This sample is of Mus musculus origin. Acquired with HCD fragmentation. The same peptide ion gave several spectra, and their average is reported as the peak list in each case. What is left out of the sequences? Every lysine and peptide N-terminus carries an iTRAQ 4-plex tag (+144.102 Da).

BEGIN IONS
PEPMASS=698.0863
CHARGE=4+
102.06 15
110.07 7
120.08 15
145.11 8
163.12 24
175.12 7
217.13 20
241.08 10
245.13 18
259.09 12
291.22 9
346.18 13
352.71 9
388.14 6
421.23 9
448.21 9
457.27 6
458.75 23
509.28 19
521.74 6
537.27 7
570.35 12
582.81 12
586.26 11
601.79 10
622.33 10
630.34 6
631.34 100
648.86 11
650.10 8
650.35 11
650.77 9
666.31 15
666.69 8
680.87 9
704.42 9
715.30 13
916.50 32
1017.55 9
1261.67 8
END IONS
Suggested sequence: RSS[Phospho]ISGTEEEEVPFTPDEQKR (confidence 40%); RS[Phospho]SISGTEEEEVPFTPDEQKR (confidence 35%); RSSIS[Phospho]GTEEEEVPFTPDEQKR (confidence 15%); RSSISGT[Phospho]EEEEVPFTPDEQKR (confidence 5%)
These differ only in where the modification sits.
Assignments (best match):
175.12 → y1
704.42 → y4
352.71 → y4 2+
916.50 → y6
458.75 → y6 2+
1017.55 → y7
509.28 → y7 2+
582.81 → y8 2+
1261.67 → y9
631.34 → y9 2+
421.23 → y9 3+
680.87 → y10 2+
521.74 → b8 2+
586.26 → b9 2+
715.30 → b11 2+
622.33 → y9-H2O 2+
457.27 → b3-H3PO4
570.35 → b4-H3PO4
448.21 → b7-H2O 2+
537.27 → b9-H3PO4 2+
601.79 → b10-H3PO4 2+
666.31 → b11-H3PO4 2+
217.13 → int(PF-CO)
241.08 → int(EE-H2O)
245.13 → int(PF)
259.09 → int(EE)
346.18 → int(PFT)
388.14 → int(EEE)
102.06 → Imm-E
120.08 → Imm-F
145.11 → cleaved tag